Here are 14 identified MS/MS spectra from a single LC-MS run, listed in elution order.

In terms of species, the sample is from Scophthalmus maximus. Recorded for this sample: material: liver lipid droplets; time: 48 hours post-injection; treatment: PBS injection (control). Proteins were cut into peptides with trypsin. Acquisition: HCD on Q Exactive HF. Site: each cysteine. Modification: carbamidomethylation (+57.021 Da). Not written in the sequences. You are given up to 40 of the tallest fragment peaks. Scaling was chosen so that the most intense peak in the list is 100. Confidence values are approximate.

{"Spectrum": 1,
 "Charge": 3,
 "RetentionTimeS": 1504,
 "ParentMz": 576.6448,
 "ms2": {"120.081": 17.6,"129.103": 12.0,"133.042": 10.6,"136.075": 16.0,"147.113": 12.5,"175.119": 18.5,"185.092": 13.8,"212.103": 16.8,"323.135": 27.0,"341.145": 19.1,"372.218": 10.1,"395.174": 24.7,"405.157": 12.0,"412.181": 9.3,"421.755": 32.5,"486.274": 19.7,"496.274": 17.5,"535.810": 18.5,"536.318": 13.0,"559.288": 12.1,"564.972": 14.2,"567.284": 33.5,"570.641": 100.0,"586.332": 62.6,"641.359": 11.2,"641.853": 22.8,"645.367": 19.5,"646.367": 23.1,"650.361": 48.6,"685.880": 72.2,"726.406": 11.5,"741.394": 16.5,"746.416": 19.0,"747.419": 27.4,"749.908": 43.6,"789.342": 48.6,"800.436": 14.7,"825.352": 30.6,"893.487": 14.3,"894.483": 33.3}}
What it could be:
#1 QTQAQTVEVPFRPAR | almost certain, 99%
Elemental formula: C75H122N24O23
Monoisotopic mass: 1726.9115 Da
Identified fragments:
| m/z | ion |
|---|---|
| 120.08 | immonium F |
| 175.12 | y_1 |
| 212.10 | b_2-H2O |
| 341.15 | b_3-NH3 |
| 372.22 | y_6(2+) |
| 412.18 | b_4-NH3 |
| 421.76 | y_7(2+) |
| 486.27 | y_8(2+) |
| 535.81 | y_9(2+) |
| 570.64 | p-H2O(3+) |
| 586.33 | y_10(2+) |
| 641.36 | y_11-H2O(2+) |
| 641.85 | y_11-NH3(2+) |
| 650.36 | y_11(2+) |
| 685.88 | y_12(2+) |
| 726.41 | y_6-NH3 |
| 741.39 | y_13-NH3(2+) |
| 749.91 | y_13(2+) |
| 800.44 | y_14(2+) |
Likely interfering peptide: CPFTGNVSIR, 2+, precursor 575.79. Ions: b_3 405.16, y_6 645.37, y_7 746.42, y_8 893.49

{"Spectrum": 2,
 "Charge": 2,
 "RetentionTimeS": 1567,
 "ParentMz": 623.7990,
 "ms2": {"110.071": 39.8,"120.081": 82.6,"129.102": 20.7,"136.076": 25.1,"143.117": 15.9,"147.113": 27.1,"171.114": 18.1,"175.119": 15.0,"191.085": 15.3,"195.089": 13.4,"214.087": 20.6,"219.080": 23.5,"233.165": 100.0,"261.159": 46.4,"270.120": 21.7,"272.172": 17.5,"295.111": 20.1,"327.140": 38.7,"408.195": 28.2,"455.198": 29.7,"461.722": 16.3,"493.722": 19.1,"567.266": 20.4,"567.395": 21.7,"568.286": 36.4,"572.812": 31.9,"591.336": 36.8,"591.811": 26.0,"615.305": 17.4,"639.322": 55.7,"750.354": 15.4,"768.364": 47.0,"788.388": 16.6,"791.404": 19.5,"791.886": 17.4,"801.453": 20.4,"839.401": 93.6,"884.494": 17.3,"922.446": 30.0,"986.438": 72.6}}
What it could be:
#1 LFM[+15.9949]AEALQGHN | almost certain, 99%
Elemental formula: C54H83N15O17S
Monoisotopic mass: 1245.5812 Da
Identified fragments:
| m/z | ion |
|---|---|
| 110.07 | immonium H |
| 120.08 | immonium F |
| 191.09 | internal-M[+15.9949]A-CO |
| 195.09 | internal-GH |
| 219.08 | internal-M[+15.9949]A |
| 233.17 | a_2 |
| 261.16 | b_2 |
| 270.12 | y_2 |
| 295.11 | internal-FM[+15.9949] |
| 327.14 | y_3 |
| 408.20 | b_3 |
| 455.20 | y_4 |
| 461.72 | y_9-CH4SO(2+) |
| 493.72 | y_9(2+) |
| 568.29 | y_5 |
| 639.32 | y_6 |
| 750.35 | y_7-H2O |
| 768.36 | y_7 |
| 839.40 | y_8 |
| 986.44 | y_9 |

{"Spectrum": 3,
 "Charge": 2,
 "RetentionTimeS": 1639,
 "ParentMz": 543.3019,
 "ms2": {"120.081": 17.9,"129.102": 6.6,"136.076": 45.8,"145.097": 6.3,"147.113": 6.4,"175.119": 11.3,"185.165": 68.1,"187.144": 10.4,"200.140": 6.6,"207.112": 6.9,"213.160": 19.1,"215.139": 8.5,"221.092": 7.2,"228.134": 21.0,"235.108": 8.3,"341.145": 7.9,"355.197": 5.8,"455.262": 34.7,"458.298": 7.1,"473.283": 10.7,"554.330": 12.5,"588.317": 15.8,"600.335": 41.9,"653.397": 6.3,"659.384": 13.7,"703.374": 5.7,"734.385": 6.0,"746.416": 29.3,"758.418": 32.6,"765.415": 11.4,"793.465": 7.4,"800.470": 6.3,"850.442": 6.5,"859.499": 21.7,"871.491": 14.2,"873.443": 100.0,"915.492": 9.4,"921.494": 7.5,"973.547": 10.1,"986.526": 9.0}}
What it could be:
#1 VIDGLDQGLR | almost certain, 99%
Elemental formula: C46H80N14O16
Monoisotopic mass: 1084.5877 Da
Identified fragments:
| m/z | ion |
|---|---|
| 175.12 | y_1 |
| 185.17 | a_2 |
| 213.16 | b_2 |
| 473.28 | y_4 |
| 758.42 | y_7 |
| 873.44 | y_8 |
| 986.53 | y_9 |
Likely interfering peptide: ATDFVVPGPGK, 2+, precursor 544.29. Ions: y_1 147.11, y_5 455.26, y_6 554.33, y_7 653.40, y_8 800.47, y_9 915.49

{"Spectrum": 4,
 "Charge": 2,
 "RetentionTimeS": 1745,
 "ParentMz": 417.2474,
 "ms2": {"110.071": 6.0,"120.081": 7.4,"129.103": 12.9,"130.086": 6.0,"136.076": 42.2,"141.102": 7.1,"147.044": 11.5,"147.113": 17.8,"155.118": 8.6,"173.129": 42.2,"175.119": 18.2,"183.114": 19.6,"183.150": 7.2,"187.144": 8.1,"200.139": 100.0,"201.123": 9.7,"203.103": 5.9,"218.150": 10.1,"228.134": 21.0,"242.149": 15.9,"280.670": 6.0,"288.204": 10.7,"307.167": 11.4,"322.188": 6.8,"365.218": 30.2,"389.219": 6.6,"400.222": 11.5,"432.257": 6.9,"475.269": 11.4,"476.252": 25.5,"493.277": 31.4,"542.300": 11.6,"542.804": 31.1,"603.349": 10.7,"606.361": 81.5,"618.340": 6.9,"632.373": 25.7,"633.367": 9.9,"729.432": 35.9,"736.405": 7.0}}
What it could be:
#1 NLIQFAK | almost certain, 99%
Elemental formula: C39H64N10O10
Monoisotopic mass: 832.4807 Da
Identified fragments:
| m/z | ion |
|---|---|
| 120.08 | immonium F |
| 129.10 | y_1-H2O |
| 130.09 | y_1-NH3 |
| 147.11 | y_1 |
| 200.14 | a_2 |
| 201.12 | y_2-NH3 |
| 218.15 | y_2 |
| 228.13 | b_2 |
| 242.15 | internal-IQ |
| 365.22 | y_3 |
| 389.22 | internal-IQF |
| 475.27 | y_4-H2O |
| 476.25 | y_4-NH3 |
| 493.28 | y_4 |
| 606.36 | y_5 |

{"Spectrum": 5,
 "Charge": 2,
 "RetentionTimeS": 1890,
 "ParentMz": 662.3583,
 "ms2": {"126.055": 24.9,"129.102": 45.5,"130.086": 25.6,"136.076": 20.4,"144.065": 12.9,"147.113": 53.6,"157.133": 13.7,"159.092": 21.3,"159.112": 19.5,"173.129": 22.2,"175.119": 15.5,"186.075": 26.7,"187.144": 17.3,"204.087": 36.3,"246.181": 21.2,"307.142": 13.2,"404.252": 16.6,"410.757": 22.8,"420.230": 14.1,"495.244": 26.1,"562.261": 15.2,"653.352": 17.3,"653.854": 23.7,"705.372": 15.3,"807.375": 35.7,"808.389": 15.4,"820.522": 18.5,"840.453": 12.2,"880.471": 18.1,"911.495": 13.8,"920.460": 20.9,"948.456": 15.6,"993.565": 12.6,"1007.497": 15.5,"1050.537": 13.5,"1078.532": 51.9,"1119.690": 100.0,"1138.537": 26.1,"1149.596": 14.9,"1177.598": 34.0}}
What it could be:
#1 RFESTWISAVK | almost certain, 99%
Elemental formula: C61H94N16O17
Monoisotopic mass: 1322.6983 Da
Identified fragments:
| m/z | ion |
|---|---|
| 129.10 | y_1-H2O |
| 130.09 | y_1-NH3 |
| 147.11 | y_1 |
| 159.09 | immonium W |
| 246.18 | y_2 |
| 404.25 | y_4 |
| 495.24 | b_8-H2O(2+) |
| 653.35 | p-H2O(2+) |
| 653.85 | p-H2O(2+)+i |
| 807.38 | b_6 |
| 920.46 | b_7 |
| 1007.50 | b_8 |
| 1050.54 | a_9 |
| 1078.53 | b_9 |
| 1149.60 | y_10-H2O |
| 1177.60 | b_10 |

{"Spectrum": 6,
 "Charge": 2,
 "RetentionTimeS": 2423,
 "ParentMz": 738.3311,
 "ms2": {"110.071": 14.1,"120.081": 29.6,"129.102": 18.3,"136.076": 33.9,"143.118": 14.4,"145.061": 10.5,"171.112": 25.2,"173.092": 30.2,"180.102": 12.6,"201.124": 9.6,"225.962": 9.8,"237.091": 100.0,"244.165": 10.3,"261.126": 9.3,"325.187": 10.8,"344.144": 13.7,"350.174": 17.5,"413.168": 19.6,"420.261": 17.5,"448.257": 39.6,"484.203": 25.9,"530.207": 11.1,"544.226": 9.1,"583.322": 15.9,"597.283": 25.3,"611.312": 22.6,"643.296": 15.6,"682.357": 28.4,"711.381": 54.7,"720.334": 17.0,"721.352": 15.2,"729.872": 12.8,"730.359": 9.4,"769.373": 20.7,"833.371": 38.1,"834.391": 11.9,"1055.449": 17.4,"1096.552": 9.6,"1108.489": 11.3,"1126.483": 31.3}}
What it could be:
#1 VALDDEPGEEALM[+15.9949]A | highly likely, 90%
Elemental formula: C61H98N14O26S
Monoisotopic mass: 1474.6497 Da
Identified fragments:
| m/z | ion |
|---|---|
| 143.12 | a_2 |
| 171.11 | b_2 |
| 173.09 | y_2-CH4SO |
| 237.09 | y_2 |
| 344.14 | internal-LDD |
| 350.17 | y_3 |
| 413.17 | internal-EPGE |
| 484.20 | internal-PGEEA |
| 597.28 | internal-PGEEAL |
| 643.30 | b_6 |
| 769.37 | y_8-CH4SO |
| 833.37 | y_8 |
| 1055.45 | b_10 |
| 1108.49 | b_11-H2O |
| 1126.48 | b_11 |

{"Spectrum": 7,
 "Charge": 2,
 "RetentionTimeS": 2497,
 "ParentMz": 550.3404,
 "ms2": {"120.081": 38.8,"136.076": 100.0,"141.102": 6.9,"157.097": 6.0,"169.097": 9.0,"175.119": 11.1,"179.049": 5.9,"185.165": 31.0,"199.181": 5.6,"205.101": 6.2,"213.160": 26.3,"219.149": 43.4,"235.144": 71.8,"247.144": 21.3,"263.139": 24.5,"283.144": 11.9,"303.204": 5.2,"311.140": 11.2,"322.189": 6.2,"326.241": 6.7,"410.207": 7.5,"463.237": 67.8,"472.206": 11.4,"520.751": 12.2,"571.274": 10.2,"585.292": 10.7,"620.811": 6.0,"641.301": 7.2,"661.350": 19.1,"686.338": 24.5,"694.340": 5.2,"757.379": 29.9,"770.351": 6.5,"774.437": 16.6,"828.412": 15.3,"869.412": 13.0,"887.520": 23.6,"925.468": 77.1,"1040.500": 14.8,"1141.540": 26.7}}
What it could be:
#1 VIILGDSVVGK | highly likely, 90%
Elemental formula: C50H90N12O15
Monoisotopic mass: 1098.6649 Da
Identified fragments:
| m/z | ion |
|---|---|
| 185.17 | a_2 |
| 213.16 | b_2 |
| 303.20 | y_3 |
| 326.24 | b_3 |
| 661.35 | y_7 |
| 774.44 | y_8 |
| 887.52 | y_9 |
Likely interfering peptide: VYFVTDPAATLCHR, 3+, precursor 550.61. Ions: y_1 175.12, b_2 263.14, b_3 410.21, y_3 472.21, y_4 585.29, y_5 686.34, y_6 757.38, y_7 828.41, y_8 925.47, y_9 1040.50, y_10 1141.54

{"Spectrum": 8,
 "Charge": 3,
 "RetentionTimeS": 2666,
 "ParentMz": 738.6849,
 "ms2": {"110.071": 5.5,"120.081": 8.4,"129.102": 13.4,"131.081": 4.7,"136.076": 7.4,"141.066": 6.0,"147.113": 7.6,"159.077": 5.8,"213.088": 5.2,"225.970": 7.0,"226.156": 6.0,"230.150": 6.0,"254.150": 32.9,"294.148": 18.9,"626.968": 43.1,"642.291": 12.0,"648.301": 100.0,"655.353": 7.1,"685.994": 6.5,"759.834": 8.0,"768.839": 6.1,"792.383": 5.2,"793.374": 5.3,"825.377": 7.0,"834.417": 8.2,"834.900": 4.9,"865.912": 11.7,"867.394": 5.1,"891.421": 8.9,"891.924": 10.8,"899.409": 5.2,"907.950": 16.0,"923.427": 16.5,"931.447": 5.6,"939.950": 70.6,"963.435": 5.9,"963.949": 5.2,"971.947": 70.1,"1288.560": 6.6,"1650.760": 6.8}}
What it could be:
#1 GTIPDM[+15.9949]NSILDRDDFTIM[+15.9949]K | highly likely, 90%
Elemental formula: C93H152N24O34S2
Monoisotopic mass: 2213.0344 Da
Identified fragments:
| m/z | ion |
|---|---|
| 120.08 | immonium F |
| 129.10 | y_1-H2O |
| 131.08 | a_2 |
| 141.07 | b_2-H2O |
| 147.11 | y_1 |
| 159.08 | b_2 |
| 230.15 | y_2-CH4SO |
| 254.15 | b_3-H2O |
| 294.15 | y_2 |
| 648.30 | y_16(3+) |
| 655.35 | y_5 |
| 685.99 | y_17(3+) |
| 792.38 | y_13(2+) |
| 865.91 | y_14(2+) |
| 867.39 | y_7-H2O |
| 891.42 | y_15-CH4SO(2+) |
| 891.92 | y_15-CH4SO(2+)+i |
| 923.43 | y_15(2+) |
| 939.95 | y_16-CH4SO(2+) |
| 963.44 | y_16-NH3(2+) |
| 971.95 | y_16(2+) |

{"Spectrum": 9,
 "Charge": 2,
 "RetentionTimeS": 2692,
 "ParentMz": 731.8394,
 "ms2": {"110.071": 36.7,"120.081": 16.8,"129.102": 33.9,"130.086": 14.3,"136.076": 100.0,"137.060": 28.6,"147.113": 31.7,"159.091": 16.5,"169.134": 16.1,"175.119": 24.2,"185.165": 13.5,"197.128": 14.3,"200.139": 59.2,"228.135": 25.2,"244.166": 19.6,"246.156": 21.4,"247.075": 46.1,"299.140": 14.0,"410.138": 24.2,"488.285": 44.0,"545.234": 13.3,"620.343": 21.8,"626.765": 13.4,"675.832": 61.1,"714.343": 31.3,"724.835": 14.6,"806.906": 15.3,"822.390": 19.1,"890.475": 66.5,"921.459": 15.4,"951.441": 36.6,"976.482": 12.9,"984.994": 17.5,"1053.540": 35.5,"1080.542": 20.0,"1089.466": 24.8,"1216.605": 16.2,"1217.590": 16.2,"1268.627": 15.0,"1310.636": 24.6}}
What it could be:
#1 MDYYGNVMQTLK | highly likely, 90%
Elemental formula: C64H99N15O20S2
Monoisotopic mass: 1461.6632 Da
Identified fragments:
| m/z | ion |
|---|---|
| 129.10 | y_1-H2O |
| 130.09 | y_1-NH3 |
| 136.08 | immonium Y |
| 147.11 | y_1 |
| 247.08 | b_2 |
| 410.14 | b_3 |
| 620.34 | y_5 |
| 890.48 | y_8 |
| 1053.54 | y_9 |
| 1216.61 | y_10 |

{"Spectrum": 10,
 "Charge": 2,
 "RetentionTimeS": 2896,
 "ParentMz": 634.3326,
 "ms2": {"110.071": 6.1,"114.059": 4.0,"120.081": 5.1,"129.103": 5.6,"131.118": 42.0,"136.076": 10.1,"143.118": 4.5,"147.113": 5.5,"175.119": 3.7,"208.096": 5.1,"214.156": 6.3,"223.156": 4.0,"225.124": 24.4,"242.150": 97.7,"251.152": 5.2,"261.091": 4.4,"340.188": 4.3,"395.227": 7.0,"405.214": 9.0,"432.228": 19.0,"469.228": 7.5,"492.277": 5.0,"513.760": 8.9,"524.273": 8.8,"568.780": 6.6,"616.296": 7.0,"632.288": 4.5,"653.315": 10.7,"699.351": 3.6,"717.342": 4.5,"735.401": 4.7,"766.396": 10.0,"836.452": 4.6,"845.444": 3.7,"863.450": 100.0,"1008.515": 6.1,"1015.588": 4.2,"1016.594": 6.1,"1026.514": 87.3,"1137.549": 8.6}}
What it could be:
#1 LQYPLEEFTK | almost certain, 99%
Elemental formula: C60H90N12O18
Monoisotopic mass: 1266.6496 Da
Identified fragments:
| m/z | ion |
|---|---|
| 120.08 | immonium F |
| 129.10 | y_1-H2O |
| 136.08 | immonium Y |
| 147.11 | y_1 |
| 214.16 | a_2 |
| 225.12 | b_2-NH3 |
| 242.15 | b_2 |
| 340.19 | internal-PLE |
| 395.23 | y_3 |
| 405.21 | b_3 |
| 432.23 | y_7(2+) |
| 469.23 | internal-PLEE |
| 513.76 | y_8(2+) |
| 524.27 | y_4 |
| 568.78 | y_9-H2O(2+) |
| 616.30 | internal-PLEEF |
| 653.32 | y_5 |
| 717.34 | internal-PLEEFT |
| 766.40 | y_6 |
| 845.44 | y_7-H2O |
| 863.45 | y_7 |
| 1026.51 | y_8 |
| 1137.55 | y_9-NH3 |

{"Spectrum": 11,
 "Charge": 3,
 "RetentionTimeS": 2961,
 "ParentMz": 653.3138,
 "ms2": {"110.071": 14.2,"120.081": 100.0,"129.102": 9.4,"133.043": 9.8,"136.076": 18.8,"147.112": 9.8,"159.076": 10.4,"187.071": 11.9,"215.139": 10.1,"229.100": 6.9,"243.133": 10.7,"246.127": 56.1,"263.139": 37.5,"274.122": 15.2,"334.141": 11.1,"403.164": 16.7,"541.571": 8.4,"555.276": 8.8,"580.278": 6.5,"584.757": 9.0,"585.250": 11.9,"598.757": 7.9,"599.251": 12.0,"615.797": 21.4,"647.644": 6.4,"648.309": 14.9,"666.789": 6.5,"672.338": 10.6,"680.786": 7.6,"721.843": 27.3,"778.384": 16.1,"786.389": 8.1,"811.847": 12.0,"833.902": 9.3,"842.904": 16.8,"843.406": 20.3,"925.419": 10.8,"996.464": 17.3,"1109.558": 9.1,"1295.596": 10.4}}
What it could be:
#1 CLELFGELAEDKENYK | almost certain, 99%
Elemental formula: C86H132N20O30S
Monoisotopic mass: 1956.9139 Da
Identified fragments:
| m/z | ion |
|---|---|
| 120.08 | immonium F |
| 129.10 | y_1-H2O |
| 133.04 | a_1 |
| 136.08 | immonium Y |
| 147.11 | y_1 |
| 159.08 | internal-GE-CO |
| 187.07 | internal-GE |
| 215.14 | internal-LE-CO |
| 243.13 | internal-LE |
| 246.13 | a_2 |
| 274.12 | b_2 |
| 334.14 | internal-FGE |
| 403.16 | b_3 |
| 555.28 | y_9(2+) |
| 648.31 | y_11(2+) |
| 721.84 | y_12(2+) |
| 778.38 | y_13(2+) |
| 833.90 | y_14-H2O(2+) |
| 842.90 | y_14(2+) |
| 843.41 | y_14(2+)+i |
| 925.42 | y_7 |
| 996.46 | y_8 |

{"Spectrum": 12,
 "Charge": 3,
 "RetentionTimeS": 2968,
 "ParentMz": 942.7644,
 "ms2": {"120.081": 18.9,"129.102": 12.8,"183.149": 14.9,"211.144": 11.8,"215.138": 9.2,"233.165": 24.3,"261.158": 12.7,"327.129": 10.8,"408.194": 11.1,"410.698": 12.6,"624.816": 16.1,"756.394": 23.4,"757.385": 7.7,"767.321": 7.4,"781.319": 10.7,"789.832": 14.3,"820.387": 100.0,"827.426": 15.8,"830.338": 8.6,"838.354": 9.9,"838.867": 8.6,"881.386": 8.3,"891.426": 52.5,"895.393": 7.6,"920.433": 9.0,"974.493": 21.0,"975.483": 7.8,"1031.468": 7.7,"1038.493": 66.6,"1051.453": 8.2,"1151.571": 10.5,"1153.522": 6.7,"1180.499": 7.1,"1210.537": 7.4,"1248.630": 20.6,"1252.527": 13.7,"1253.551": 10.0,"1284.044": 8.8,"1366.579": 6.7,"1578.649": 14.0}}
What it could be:
#1 FIM[+15.9949]DGWNEKDPDNPLFAPSEM[+15.9949]VNK | highly likely, 90%
Elemental formula: C125H184N30O41S2
Monoisotopic mass: 2825.2677 Da
Identified fragments:
| m/z | ion |
|---|---|
| 120.08 | immonium F |
| 129.10 | y_1-H2O |
| 183.15 | internal-PL-CO |
| 211.14 | internal-PL |
| 233.17 | a_2 |
| 261.16 | b_2 |
| 327.13 | internal-PDN |
| 408.19 | b_3 |
| 410.70 | y_7(2+) |
| 624.82 | y_11(2+) |
| 781.32 | b_13-NH3(2+) |
| 789.83 | b_13(2+) |
| 820.39 | y_7 |
| 827.43 | y_8-CH4SO |
| 838.35 | b_14(2+) |
| 891.43 | y_8 |
| 974.49 | y_9-CH4SO |
| 1038.49 | y_9 |
| 1151.57 | y_10 |
| 1248.63 | y_11 |
| 1252.53 | b_10 |
| 1578.65 | b_13 |

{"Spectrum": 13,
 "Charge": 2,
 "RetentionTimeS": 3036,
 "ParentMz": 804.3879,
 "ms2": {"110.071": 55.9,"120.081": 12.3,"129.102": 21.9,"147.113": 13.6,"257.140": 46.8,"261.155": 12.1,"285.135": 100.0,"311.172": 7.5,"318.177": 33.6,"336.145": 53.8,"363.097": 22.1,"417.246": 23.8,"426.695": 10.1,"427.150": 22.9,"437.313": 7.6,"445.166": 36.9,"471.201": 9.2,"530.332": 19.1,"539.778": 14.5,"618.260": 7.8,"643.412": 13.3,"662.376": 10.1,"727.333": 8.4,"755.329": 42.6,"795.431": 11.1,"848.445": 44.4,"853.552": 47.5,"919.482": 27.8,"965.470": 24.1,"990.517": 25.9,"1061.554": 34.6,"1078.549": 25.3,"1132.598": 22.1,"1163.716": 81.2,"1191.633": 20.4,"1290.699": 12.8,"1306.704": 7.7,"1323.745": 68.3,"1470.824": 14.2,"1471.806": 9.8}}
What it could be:
#1 CSDLAAAAPVFACVR | highly likely, 90%
Elemental formula: C68H110N20O21S2
Monoisotopic mass: 1606.7596 Da
Identified fragments:
| m/z | ion |
|---|---|
| 120.08 | immonium F |
| 363.10 | b_3 |
| 618.26 | b_6 |
| 848.45 | y_7 |
| 919.48 | y_8 |
| 990.52 | y_9 |
| 1061.55 | y_10 |
| 1132.60 | y_11 |

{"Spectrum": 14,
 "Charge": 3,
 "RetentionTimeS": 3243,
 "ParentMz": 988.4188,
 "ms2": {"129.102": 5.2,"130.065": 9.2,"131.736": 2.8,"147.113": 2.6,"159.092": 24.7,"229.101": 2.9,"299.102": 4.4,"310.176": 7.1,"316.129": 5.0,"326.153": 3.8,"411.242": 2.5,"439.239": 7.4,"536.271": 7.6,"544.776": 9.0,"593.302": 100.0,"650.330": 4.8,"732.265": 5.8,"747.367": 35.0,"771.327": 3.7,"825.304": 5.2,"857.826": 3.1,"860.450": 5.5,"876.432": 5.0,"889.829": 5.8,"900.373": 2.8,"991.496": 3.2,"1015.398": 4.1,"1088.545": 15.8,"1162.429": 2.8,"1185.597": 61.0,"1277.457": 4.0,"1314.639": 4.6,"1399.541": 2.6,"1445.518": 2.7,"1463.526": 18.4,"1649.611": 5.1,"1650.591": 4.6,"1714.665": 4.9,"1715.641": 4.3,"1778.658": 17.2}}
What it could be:
#1 KPEDWDEDM[+15.9949]DGEWEPPMIPNPEYK | almost certain, 99%
Elemental formula: C131H183N29O46S2
Monoisotopic mass: 2962.2313 Da
Identified fragments:
| m/z | ion |
|---|---|
| 129.10 | y_1-H2O |
| 147.11 | y_1 |
| 159.09 | immonium W |
| 229.10 | internal-PM |
| 310.18 | y_2 |
| 316.13 | internal-EW |
| 326.15 | internal-PPM |
| 439.24 | internal-PPMI |
| 536.27 | y_4 |
| 544.78 | y_9(2+) |
| 593.30 | y_10(2+) |
| 650.33 | internal-PPMIPN |
| 732.27 | b_12(2+) |
| 747.37 | y_6 |
| 771.33 | b_6 |
| 825.30 | b_13(2+) |
| 860.45 | y_7 |
| 889.83 | b_14(2+) |
| 900.37 | b_7 |
| 991.50 | y_8 |
| 1015.40 | b_8 |
| 1088.55 | y_9 |
| 1162.43 | b_9 |
| 1185.60 | y_10 |
| 1277.46 | b_10 |
| 1314.64 | y_11 |
| 1445.52 | b_12-H2O |
| 1463.53 | b_12 |
| 1649.61 | b_13 |
| 1778.66 | b_14 |